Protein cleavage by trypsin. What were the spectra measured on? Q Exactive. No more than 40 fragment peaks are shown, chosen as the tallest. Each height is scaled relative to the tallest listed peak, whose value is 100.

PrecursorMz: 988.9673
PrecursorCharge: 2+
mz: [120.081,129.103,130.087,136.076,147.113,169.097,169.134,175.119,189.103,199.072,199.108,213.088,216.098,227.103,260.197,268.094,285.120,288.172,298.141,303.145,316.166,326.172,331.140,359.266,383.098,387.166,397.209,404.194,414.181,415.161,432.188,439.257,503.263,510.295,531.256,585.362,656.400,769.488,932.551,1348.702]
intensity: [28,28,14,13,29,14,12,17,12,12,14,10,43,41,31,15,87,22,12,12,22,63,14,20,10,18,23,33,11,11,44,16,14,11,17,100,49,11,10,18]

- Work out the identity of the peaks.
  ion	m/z
y1 +K	147.11
y2 +I	260.20
y3 +V	359.27
y5 +PE	585.36
y6 +A	656.40
y7 +I	769.49
y8 +Y	932.55
y12	1348.70
b2 +TN	216.10
b3 +S[+79.9663]	383.10
y1-H2O	129.10
y1-NH3	130.09
b2-NH3	199.07
b3-H3PO4	285.12
b4-H3PO4	432.19
b5-H3PO4	531.26
int AP	169.10
int PE-CO	199.11
int PE	227.10
int APE	298.14
int PEV	326.17
int APEV	397.21
int PEVI	439.26
immonium F	120.08
immonium Y	136.08

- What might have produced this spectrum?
  TNS[+79.9663]FVGTEEYIAPEVIK
Posterior probability: 0.99

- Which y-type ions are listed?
  y1, y2, y3, y5, y6, y7, y8 and y12.

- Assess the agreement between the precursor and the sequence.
  Calc. m/z 988.9663, error +1.0 ppm.

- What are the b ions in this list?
  b2 and b3.